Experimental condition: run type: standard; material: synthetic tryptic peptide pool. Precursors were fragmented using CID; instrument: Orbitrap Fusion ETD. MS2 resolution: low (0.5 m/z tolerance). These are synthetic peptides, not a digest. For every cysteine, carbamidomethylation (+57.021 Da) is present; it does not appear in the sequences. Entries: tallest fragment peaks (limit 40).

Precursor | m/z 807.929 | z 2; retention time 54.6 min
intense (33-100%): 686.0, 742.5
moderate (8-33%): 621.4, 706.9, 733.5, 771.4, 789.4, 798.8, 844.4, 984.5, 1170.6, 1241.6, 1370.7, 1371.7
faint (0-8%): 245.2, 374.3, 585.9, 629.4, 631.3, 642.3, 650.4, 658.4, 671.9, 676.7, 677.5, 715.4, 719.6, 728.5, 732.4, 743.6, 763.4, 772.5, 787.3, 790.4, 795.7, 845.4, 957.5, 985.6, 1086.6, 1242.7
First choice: AALSDAELGRWAELL (secure)
Calculated monoisotopic mass: 1613.8413 Da
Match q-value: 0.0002
Stretches of unproven order: A1-A6
Annotation: 686.0 (b13++), 742.5 (b14++), 1370.7 (b13), 1241.6 (b12), 984.5 (b10), 844.4 (y7), 798.8 (precursor-H2O++), 771.4 (b8), 1170.6 (b11), 733.5 (b14-H2O++), 621.4 (b12++), 1371.7 (b13 iso1), 631.3 (y5), 585.9 (b11++), 957.5 (y8), 1242.7 (b12 iso1), 658.4 (b7), 787.3 (y6), 245.2 (y2), 985.6 (b10 iso1), 374.3 (y3), 845.4 (y7 iso1), 1086.6 (y9), 763.4 (y14-H2O++)